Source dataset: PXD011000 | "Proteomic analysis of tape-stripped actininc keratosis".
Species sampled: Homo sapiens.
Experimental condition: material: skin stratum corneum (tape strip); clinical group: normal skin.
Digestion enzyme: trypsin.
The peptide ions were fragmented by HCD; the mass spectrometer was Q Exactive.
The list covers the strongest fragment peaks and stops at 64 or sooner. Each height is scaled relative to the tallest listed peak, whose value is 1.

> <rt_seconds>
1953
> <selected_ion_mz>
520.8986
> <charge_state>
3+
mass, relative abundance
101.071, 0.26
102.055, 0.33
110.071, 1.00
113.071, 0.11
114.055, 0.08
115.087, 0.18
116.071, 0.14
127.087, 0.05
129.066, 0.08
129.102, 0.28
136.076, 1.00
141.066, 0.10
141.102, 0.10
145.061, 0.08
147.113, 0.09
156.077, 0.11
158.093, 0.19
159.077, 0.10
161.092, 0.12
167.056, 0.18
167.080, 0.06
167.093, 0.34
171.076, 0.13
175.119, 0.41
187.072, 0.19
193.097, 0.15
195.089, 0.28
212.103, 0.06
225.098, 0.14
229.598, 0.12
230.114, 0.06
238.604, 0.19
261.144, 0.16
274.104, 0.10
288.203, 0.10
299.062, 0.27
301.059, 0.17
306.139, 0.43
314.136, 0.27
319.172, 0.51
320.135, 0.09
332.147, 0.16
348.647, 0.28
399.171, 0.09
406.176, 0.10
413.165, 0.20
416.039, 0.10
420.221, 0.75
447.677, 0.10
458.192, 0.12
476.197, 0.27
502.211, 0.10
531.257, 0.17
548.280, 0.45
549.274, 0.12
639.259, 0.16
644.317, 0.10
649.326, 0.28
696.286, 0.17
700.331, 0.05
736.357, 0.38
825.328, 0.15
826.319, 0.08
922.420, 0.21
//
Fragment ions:
mz,ion
175.119,y1+
319.172,y3+
420.221,y4+
548.280,y5+
649.326,y6+
736.357,y7+
922.420,y9+
195.089,b2+
332.147,b3+
476.197,b5+
238.604,b5++
639.259,b6+
320.135,b6++
696.286,b7+
348.647,b7++
825.328,b8+
413.165,b8++
158.093,y1-NH3+
531.257,y5-NH3+
314.136,b3-H2O+
458.192,b5-H2O+
229.598,b5-H2O++
447.677,b9-H2O++
167.093,a2+
141.066,internal-TG-H2O
145.061,internal-SG
159.077,internal-TG
187.072,internal-GQ(deam)
212.103,internal-TQ-H2O
225.098,internal-HS
230.114,internal-TQ
274.104,internal-GQ(deam)S
101.071,Q immonium
110.071,H immonium
136.076,Y immonium
Top candidate: HGHSGYGQ(deam)STQTGSR
Estimated probability: 99%
Other candidates: nothing close
Theoretical neutral mass: 1559.6713 Da
Error: +1.7 ppm
Matched intensity: 70%
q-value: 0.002
Observed mass: 1559.674 Da
Residues whose order the peaks leave open: H1-G2, S4-G5, G13-S14